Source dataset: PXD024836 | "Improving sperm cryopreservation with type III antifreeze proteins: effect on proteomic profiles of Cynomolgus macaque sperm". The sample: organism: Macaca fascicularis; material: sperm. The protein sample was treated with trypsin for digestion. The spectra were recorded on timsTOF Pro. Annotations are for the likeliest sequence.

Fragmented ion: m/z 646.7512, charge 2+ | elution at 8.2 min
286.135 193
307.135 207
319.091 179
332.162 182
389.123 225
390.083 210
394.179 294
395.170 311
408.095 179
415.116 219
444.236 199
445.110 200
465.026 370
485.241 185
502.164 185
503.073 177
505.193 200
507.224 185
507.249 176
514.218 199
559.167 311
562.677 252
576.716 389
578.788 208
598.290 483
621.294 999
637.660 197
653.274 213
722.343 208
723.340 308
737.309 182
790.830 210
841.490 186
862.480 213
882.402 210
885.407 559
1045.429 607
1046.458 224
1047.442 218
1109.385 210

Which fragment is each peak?
307.135: y2, 390.083: b3-H2O, 394.179: y3, 408.095: b3, 507.249: y4, 514.218: y8-H2O(2+), 621.294: y5, 722.343: y6, 885.407: y7, 1045.429: y8

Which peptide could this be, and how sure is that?
1. C(cam)SC(cam)YTNLSC(cam)K [99%]

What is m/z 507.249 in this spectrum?
That's y4 at m/z 507.249, in other words the last 4 residues (LSCK), charge 1+.

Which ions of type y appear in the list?
y2, y3, y4, y5, y6, y7 and y8.

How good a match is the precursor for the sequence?
The calculated m/z is 646.7570, so the error is -9.0 ppm.

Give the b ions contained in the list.
b3.